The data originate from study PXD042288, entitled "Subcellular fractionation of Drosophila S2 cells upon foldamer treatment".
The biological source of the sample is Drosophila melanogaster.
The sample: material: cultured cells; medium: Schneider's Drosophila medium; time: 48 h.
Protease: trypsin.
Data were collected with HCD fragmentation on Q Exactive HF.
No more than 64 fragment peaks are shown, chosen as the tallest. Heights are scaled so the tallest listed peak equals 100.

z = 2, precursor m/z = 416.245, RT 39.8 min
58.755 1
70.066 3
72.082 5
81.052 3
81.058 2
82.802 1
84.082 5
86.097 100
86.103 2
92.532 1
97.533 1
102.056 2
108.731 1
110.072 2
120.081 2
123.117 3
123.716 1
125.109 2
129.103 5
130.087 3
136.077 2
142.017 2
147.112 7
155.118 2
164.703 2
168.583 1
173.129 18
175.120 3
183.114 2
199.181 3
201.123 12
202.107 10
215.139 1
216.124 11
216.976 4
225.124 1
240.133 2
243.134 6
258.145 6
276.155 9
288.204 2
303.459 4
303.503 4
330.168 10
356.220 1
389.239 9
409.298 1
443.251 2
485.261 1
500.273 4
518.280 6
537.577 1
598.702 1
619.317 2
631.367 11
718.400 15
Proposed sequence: SIELLEK
Certainty: highly likely
Alternative assignments: SLLLEEK - less likely
The evidence is split between these peptides.
Chemical formula: C37H66N8O13
Matched intensity: 65%
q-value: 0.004
Species: Drosophila melanogaster
Measured neutral mass: 830.475 Da
Order not shown by the fragments: S1-I2
Matched peaks (first sequence): 147.112 y1, 276.155 y2, 389.239 y3, 631.367 y5, 201.123 b2, 330.168 b3, 443.251 b4, 129.103 y1-H2O, 130.087 y1-NH3, 258.145 y2-H2O, 183.114 b2-H2O, 173.129 a2, 215.139 int. IE-CO, 225.124 int. IE-H2O, 243.134 int. IE, 356.220 int. IEL, 485.261 int. ELLE, 84.082 imm(K-NH3), 86.097 imm(L/I), 102.056 imm(E)